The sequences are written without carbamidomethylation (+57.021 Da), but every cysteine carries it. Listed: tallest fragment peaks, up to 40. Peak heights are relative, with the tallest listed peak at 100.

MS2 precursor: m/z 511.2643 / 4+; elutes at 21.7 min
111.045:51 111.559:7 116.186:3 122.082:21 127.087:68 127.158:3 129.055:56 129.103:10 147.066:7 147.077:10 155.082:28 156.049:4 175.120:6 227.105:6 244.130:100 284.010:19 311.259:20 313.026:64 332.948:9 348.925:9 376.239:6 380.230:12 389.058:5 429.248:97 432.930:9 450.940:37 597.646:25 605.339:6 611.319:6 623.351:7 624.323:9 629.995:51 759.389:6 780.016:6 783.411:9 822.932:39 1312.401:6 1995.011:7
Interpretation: GPPSQPSRSKDGQPPPGQPK 60%
Annotated peaks: [(429.25, "y_4+"), (127.09, "a_2+"), (630.00, "y_18+++"), (155.08, "b_2+"), (597.65, "y_17+++"), (129.10, "y_1-H2O+"), (623.35, "y_6+")]

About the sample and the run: The sample under study is from Homo sapiens. The fragmentation method was HCD.